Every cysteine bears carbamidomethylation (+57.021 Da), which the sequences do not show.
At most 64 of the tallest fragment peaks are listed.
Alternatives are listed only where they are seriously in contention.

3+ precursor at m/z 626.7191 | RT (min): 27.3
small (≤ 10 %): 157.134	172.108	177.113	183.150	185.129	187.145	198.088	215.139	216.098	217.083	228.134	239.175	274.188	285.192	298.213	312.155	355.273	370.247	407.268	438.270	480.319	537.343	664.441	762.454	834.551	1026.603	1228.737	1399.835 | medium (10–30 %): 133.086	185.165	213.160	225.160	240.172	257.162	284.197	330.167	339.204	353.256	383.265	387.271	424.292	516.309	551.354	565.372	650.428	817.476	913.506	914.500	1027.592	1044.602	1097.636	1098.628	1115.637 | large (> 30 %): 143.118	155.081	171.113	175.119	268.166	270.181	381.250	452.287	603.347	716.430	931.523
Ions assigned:
* 175.119 = y1+
* 274.188 = y2+
* 387.271 = y3+
* 516.309 = y4+
* 603.347 = y5+
* 716.430 = y6+
* 817.476 = y7+
* 931.523 = y8+
* 1044.602 = y9+
* 1115.637 = y10+
* 1228.737 = y11+
* 171.113 = b2+
* 270.181 = b3+
* 383.265 = b4+
* 480.319 = b5+
* 537.343 = b6+
* 650.428 = b7+
* 834.551 = b9+
* 257.162 = y2-NH3+
* 370.247 = y3-NH3+
* 913.506 = y8-H2O+
* 914.500 = y8-NH3+
* 1026.603 = y9-H2O+
* 1027.592 = y9-NH3+
* 1097.636 = y10-H2O+
* 1098.628 = y10-NH3+
* 143.118 = a2+
* 355.273 = a4+
* 155.081 = internal PG
* 157.134 = internal LA-CO
* 185.129 = internal LA
* 185.165 = internal VL-CO
* 187.145 = internal TI-CO
* 198.088 = internal NT-H2O
* 213.160 = internal VL
* 215.139 = internal TI
* 216.098 = internal NT
* 217.083 = internal SE
* 228.134 = internal LN
* 268.166 = internal LPG
* 284.197 = internal AVL
* 298.213 = internal LLA
* 312.155 = internal ISE-H2O
* 330.167 = internal ISE
* 381.250 = internal AVLP
* 452.287 = internal PGLLA
* 565.372 = internal PGLLAL
Shortlist:
- VAVLPGLLALNTISEIVR (firm)
Modified residues: none | Formula: C86H152N22O24 | Error: +0.3 ppm | Share of listed intensity explained: 85% | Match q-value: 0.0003 | Neutral mass: 1877.135 Da | Residues the ladder does not order: V1-A2

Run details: Proteolysis: trypsin. Run on Q Exactive, fragmented with HCD.